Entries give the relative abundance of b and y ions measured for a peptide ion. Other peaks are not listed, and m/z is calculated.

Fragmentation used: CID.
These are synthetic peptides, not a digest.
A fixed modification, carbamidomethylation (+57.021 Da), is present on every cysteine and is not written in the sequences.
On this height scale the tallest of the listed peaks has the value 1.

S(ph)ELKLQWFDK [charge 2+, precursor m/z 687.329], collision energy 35
* <peak mz="262.140" i="0.16"/> = y2
* <peak mz="297.048" i="0.04"/> = b2
* <peak mz="409.208" i="0.22"/> = y3
* <peak mz="410.132" i="0.21"/> = b3
* <peak mz="482.766" i="0.23"/> = y7++
* <peak mz="483.228" i="0.09"/> = b7++
* <peak mz="538.227" i="0.14"/> = b4
* <peak mz="539.308" i="1.00"/> = y8++
* <peak mz="556.762" i="0.10"/> = b8++
* <peak mz="595.287" i="0.71"/> = y4
* <peak mz="603.830" i="0.20"/> = y9++
* <peak mz="614.276" i="0.06"/> = b9++
* <peak mz="651.311" i="0.16"/> = b5
* <peak mz="723.346" i="0.31"/> = y5
* <peak mz="779.370" i="0.13"/> = b6
* <peak mz="836.430" i="0.82"/> = y6
* <peak mz="964.525" i="0.48"/> = y7
* <peak mz="965.449" i="0.28"/> = b7
* <peak mz="1077.609" i="0.05"/> = y8
* <peak mz="1112.518" i="0.06"/> = b8
* <peak mz="1227.545" i="0.13"/> = b9

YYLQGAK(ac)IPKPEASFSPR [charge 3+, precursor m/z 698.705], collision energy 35
* <peak mz="272.172" i="0.01"/> = y2
* <peak mz="327.134" i="0.30"/> = b2
* <peak mz="397.196" i="0.05"/> = y7++
* <peak mz="433.724" i="0.01"/> = b7++
* <peak mz="440.218" i="0.10"/> = b3
* <peak mz="445.722" i="0.06"/> = y8++
* <peak mz="490.266" i="0.01"/> = b8++
* <peak mz="506.272" i="0.04"/> = y4
* <peak mz="509.769" i="0.09"/> = y9++
* <peak mz="538.792" i="0.02"/> = b9++
* <peak mz="558.296" i="0.43"/> = y10++
* <peak mz="568.277" i="0.12"/> = b4
* <peak mz="593.304" i="0.05"/> = y5
* <peak mz="602.840" i="0.02"/> = b10++
* <peak mz="614.838" i="0.26"/> = y11++
* <peak mz="625.298" i="0.07"/> = b5
* <peak mz="651.366" i="0.02"/> = b11++
* <peak mz="664.341" i="0.05"/> = y6
* <peak mz="715.888" i="0.02"/> = b12++
* <peak mz="735.409" i="0.16"/> = y13++
* <peak mz="751.406" i="0.02"/> = b13++
* <peak mz="763.920" i="0.76"/> = y14++
* <peak mz="793.384" i="0.01"/> = y7
* <peak mz="794.922" i="0.02"/> = b14++
* <peak mz="827.949" i="0.64"/> = y15++
* <peak mz="866.441" i="0.15"/> = b7
* <peak mz="868.456" i="0.04"/> = b15++
* <peak mz="884.491" i="1.00"/> = y16++
* <peak mz="890.437" i="0.17"/> = y8
* <peak mz="911.972" i="0.04"/> = b16++
* <peak mz="960.499" i="0.02"/> = b17++
* <peak mz="966.023" i="0.10"/> = y17++
* <peak mz="979.525" i="0.20"/> = b8
* <peak mz="1076.578" i="0.02"/> = b9
* <peak mz="1115.584" i="0.05"/> = y10
* <peak mz="1204.672" i="0.01"/> = b10

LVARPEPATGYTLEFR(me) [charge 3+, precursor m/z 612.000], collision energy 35
* <peak mz="213.160" i="0.04"/> = b2
* <peak mz="289.668" i="0.02"/> = y4++
* <peak mz="336.203" i="0.16"/> = y2
* <peak mz="340.192" i="0.06"/> = y5++
* <peak mz="382.227" i="0.02"/> = b7++
* <peak mz="417.745" i="0.09"/> = b8++
* <peak mz="421.724" i="0.08"/> = y6++
* <peak mz="440.298" i="0.04"/> = b4
* <peak mz="450.235" i="0.04"/> = y7++
* <peak mz="465.246" i="0.51"/> = y3
* <peak mz="468.269" i="0.34"/> = b9++
* <peak mz="496.780" i="0.23"/> = b10++
* <peak mz="500.759" i="0.23"/> = y8++
* <peak mz="536.277" i="0.05"/> = y9++
* <peak mz="537.351" i="0.02"/> = b5
* <peak mz="578.330" i="1.00"/> = y4
* <peak mz="584.803" i="0.10"/> = y10++
* <peak mz="628.835" i="0.38"/> = b12++
* <peak mz="649.325" i="0.02"/> = y11++
* <peak mz="666.393" i="0.16"/> = b6
* <peak mz="679.377" i="0.57"/> = y5
* <peak mz="685.377" i="0.27"/> = b13++
* <peak mz="697.851" i="0.04"/> = y12++
* <peak mz="749.899" i="0.31"/> = b14++
* <peak mz="775.902" i="0.02"/> = y13++
* <peak mz="811.420" i="0.24"/> = y14++
* <peak mz="823.433" i="0.09"/> = b15++
* <peak mz="834.483" i="0.22"/> = b8
* <peak mz="842.441" i="0.17"/> = y6
* <peak mz="860.954" i="0.02"/> = y15++
* <peak mz="899.462" i="0.18"/> = y7
* <peak mz="935.531" i="0.09"/> = b9
* <peak mz="992.552" i="0.12"/> = b10
* <peak mz="1000.510" i="0.05"/> = y8
* <peak mz="1155.616" i="0.03"/> = b11

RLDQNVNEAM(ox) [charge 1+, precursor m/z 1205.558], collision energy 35
* <peak mz="385.219" i="0.97"/> = b3
* <peak mz="513.278" i="0.17"/> = b4
* <peak mz="627.321" i="0.05"/> = b5
* <peak mz="726.389" i="0.09"/> = b6
* <peak mz="821.346" i="0.02"/> = y7
* <peak mz="840.432" i="0.12"/> = b7
* <peak mz="969.475" i="1.00"/> = b8
* <peak mz="1040.512" i="0.79"/> = b9

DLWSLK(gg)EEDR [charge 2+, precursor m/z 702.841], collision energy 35
* <peak mz="229.118" i="0.04"/> = b2
* <peak mz="290.146" i="0.10"/> = y2
* <peak mz="415.198" i="0.10"/> = b3
* <peak mz="419.188" i="0.10"/> = y3
* <peak mz="452.230" i="0.04"/> = y6++
* <peak mz="495.746" i="0.03"/> = y7++
* <peak mz="502.230" i="0.11"/> = b4
* <peak mz="548.231" i="0.37"/> = y4
* <peak mz="588.786" i="1.00"/> = y8++
* <peak mz="615.314" i="0.05"/> = b5
* <peak mz="615.786" i="0.02"/> = b9++
* <peak mz="645.328" i="0.36"/> = y9++
* <peak mz="790.369" i="0.56"/> = y5
* <peak mz="857.452" i="0.09"/> = b6
* <peak mz="903.453" i="0.25"/> = y6
* <peak mz="986.494" i="0.03"/> = b7
* <peak mz="990.485" i="0.68"/> = y7
* <peak mz="1115.537" i="0.05"/> = b8
* <peak mz="1176.564" i="0.08"/> = y8
* <peak mz="1230.564" i="0.06"/> = b9

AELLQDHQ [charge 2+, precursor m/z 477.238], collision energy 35
* <peak mz="147.076" i="0.02"/> = y1
* <peak mz="201.087" i="0.51"/> = b2
* <peak mz="284.135" i="0.05"/> = y2
* <peak mz="314.171" i="0.45"/> = b3
* <peak mz="320.656" i="0.01"/> = y5++
* <peak mz="377.198" i="0.48"/> = y6++
* <peak mz="399.162" i="0.43"/> = y3
* <peak mz="404.203" i="0.03"/> = b7++
* <peak mz="427.255" i="0.36"/> = b4
* <peak mz="441.719" i="0.08"/> = y7++
* <peak mz="527.221" i="0.69"/> = y4
* <peak mz="555.314" i="0.12"/> = b5
* <peak mz="640.305" i="0.67"/> = y5
* <peak mz="670.341" i="0.03"/> = b6
* <peak mz="753.389" i="1.00"/> = y6
* <peak mz="807.400" i="0.08"/> = b7

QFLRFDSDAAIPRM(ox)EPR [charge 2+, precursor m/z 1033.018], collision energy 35
* <peak mz="801.404" i="0.10"/> = y6
* <peak mz="807.415" i="1.00"/> = b6
* <peak mz="895.454" i="0.05"/> = y15++
* <peak mz="897.436" i="0.10"/> = b15++
* <peak mz="914.488" i="0.33"/> = y7
* <peak mz="945.962" i="0.57"/> = b16++
* <peak mz="985.525" i="0.19"/> = y8
* <peak mz="1009.474" i="0.90"/> = b8
* <peak mz="1056.562" i="0.86"/> = y9
* <peak mz="1258.621" i="0.57"/> = y11
* <peak mz="1264.632" i="0.10"/> = b11
* <peak mz="1793.864" i="0.05"/> = b15

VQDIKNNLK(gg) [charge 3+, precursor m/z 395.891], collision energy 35
* <peak mz="228.134" i="0.34"/> = b2
* <peak mz="261.156" i="0.38"/> = y1
* <peak mz="292.674" i="0.01"/> = b5++
* <peak mz="343.161" i="0.15"/> = b3
* <peak mz="365.714" i="0.11"/> = y5++
* <peak mz="374.240" i="0.07"/> = y2
* <peak mz="406.717" i="0.03"/> = b7++
* <peak mz="422.256" i="0.25"/> = y6++
* <peak mz="456.245" i="0.05"/> = b4
* <peak mz="463.259" i="0.08"/> = b8++
* <peak mz="479.769" i="1.00"/> = y7++
* <peak mz="488.283" i="0.05"/> = y3
* <peak mz="543.799" i="0.14"/> = y8++
* <peak mz="584.340" i="0.01"/> = b5
* <peak mz="602.326" i="0.02"/> = y4
* <peak mz="698.383" i="0.06"/> = b6
* <peak mz="730.421" i="0.06"/> = y5
* <peak mz="812.426" i="0.02"/> = b7

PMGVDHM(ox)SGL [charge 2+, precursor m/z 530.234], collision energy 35
* <peak mz="189.123" i="0.04"/> = y2
* <peak mz="229.101" i="0.24"/> = b2
* <peak mz="276.155" i="0.05"/> = y3
* <peak mz="286.122" i="0.11"/> = b3
* <peak mz="385.190" i="0.09"/> = b4
* <peak mz="392.659" i="0.22"/> = b7++
* <peak mz="416.187" i="0.05"/> = y8++
* <peak mz="423.191" i="0.13"/> = y4
* <peak mz="436.175" i="0.13"/> = b8++
* <peak mz="464.686" i="1.00"/> = b9++
* <peak mz="481.707" i="0.09"/> = y9++
* <peak mz="500.217" i="0.04"/> = b5
* <peak mz="560.250" i="0.15"/> = y5
* <peak mz="637.276" i="0.18"/> = b6
* <peak mz="675.277" i="0.16"/> = y6
* <peak mz="774.345" i="0.04"/> = y7
* <peak mz="784.312" i="0.15"/> = b7
* <peak mz="831.367" i="0.75"/> = y8
* <peak mz="871.344" i="0.05"/> = b8
* <peak mz="928.365" i="0.15"/> = b9
* <peak mz="962.407" i="0.18"/> = y9

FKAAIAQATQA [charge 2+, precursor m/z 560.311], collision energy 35
* <peak mz="218.114" i="0.13"/> = y2
* <peak mz="276.171" i="0.03"/> = b2
* <peak mz="301.687" i="0.02"/> = b6++
* <peak mz="319.161" i="0.09"/> = y3
* <peak mz="347.208" i="0.05"/> = b3
* <peak mz="390.198" i="0.19"/> = y4
* <peak mz="401.235" i="0.04"/> = b8++
* <peak mz="418.245" i="0.05"/> = b4
* <peak mz="451.758" i="0.17"/> = b9++
* <peak mz="486.777" i="0.09"/> = y10++
* <peak mz="515.788" i="1.00"/> = b10++
* <peak mz="518.257" i="0.26"/> = y5
* <peak mz="531.329" i="0.91"/> = b5
* <peak mz="589.294" i="0.42"/> = y6
* <peak mz="602.366" i="0.27"/> = b6
* <peak mz="702.378" i="0.08"/> = y7
* <peak mz="730.425" i="0.42"/> = b7
* <peak mz="773.415" i="0.12"/> = y8
* <peak mz="801.462" i="0.22"/> = b8
* <peak mz="902.509" i="0.33"/> = b9

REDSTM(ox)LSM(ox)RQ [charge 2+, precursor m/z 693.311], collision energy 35
* <peak mz="286.151" i="0.14"/> = b2
* <peak mz="401.178" i="1.00"/> = b3
* <peak mz="589.258" i="0.08"/> = b5
* <peak mz="620.276" i="0.62"/> = b10++
* <peak mz="650.329" i="0.03"/> = y5
* <peak mz="736.293" i="0.03"/> = b6
* <peak mz="849.377" i="0.08"/> = b7
* <peak mz="985.444" i="0.81"/> = y8
* <peak mz="1083.445" i="0.05"/> = b9
* <peak mz="1100.471" i="0.08"/> = y9

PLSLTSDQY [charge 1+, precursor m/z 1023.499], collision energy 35
* <peak mz="298.176" i="0.04"/> = b3
* <peak mz="310.140" i="0.03"/> = y2
* <peak mz="411.260" i="0.09"/> = b4
* <peak mz="425.167" i="0.03"/> = y3
* <peak mz="512.308" i="0.27"/> = b5
* <peak mz="599.340" i="0.08"/> = b6
* <peak mz="613.246" i="0.23"/> = y5
* <peak mz="714.367" i="1.00"/> = b7
* <peak mz="726.330" i="0.15"/> = y6
* <peak mz="813.362" i="0.18"/> = y7
* <peak mz="842.425" i="0.57"/> = b8
* <peak mz="926.447" i="0.03"/> = y8